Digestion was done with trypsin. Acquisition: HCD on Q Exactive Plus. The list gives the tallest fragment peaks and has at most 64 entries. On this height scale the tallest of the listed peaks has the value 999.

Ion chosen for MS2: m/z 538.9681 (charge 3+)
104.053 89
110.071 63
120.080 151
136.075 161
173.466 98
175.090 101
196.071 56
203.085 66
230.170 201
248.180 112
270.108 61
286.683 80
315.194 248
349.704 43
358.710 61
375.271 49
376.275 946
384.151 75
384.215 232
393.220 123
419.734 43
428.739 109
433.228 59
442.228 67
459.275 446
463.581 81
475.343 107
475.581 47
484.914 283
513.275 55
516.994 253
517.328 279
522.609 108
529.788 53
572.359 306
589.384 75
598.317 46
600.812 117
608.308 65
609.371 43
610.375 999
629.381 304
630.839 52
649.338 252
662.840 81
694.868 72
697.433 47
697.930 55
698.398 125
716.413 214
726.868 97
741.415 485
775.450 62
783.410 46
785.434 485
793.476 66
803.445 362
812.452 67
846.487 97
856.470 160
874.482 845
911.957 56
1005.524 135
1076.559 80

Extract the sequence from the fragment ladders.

The precursor is at m/z 538.9681, its charge is 3+, and its neutral mass is 1613.882 Da.

y series (read from the C-terminus; start 19.018, water plus a proton):
y1 376.275: +357.257 = K(+229.16)
y3 610.375: +234.100 = a gap that fits A + Y, or F + S, or H + P (order open)
y4 741.415: +131.040 = M
y5 812.452: +71.037 = A
Remaining mass between the last y ion and MH+: 802.44 = a stretch that the mass alone does not identify

b series from the N-terminal end, starting value H+ (1.007):
b2 459.275: +458.268 = a gap that fits Q + T, after taking off the terminal +229.16 (order open)
b3 572.359: +113.084 = L/I
b4 629.381: +57.022 = G
b5 716.413: +87.032 = S
b6 803.445: +87.032 = S
b7 874.482: +71.037 = A
b8 1005.524: +131.042 = M
b9 1076.559: +71.035 = A
Final b -> MH+ less water: 520.32 = a gap that fits K(+229.16) + Y (order open)

The complement of y 376.275 lies 163.06 from b 1076.559: Y

From these steps alone: <gap 458.268>LGSSAMAYK(tmt). Each L may be isoleucine.

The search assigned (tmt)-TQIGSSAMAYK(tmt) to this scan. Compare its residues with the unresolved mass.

- (tmt)-TQ: calculated 458.269, observed 458.268
The whole peptide comes to 1613.885 Da, against 1613.882 measured.

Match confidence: confident
Fragment ions: 104.05 (immonium M); 136.08 (immonium Y); 175.09 (int(AM-CO)); 203.09 (int(AM)); 230.17 (whole tag); 376.28 (y1+); 459.28 (b2+); 572.36 (b3+); 610.38 (y3+); 629.38 (b4+); 698.40 (b5-H2O+); 716.41 (b5+); 741.42 (y4+); 775.45 (a6+); 785.43 (b6-H2O+); 803.45 (b6+); 812.45 (y5+); 846.49 (a7+); 856.47 (b7-H2O+); 874.48 (b7+); 1005.52 (b8+); 1076.56 (b9+)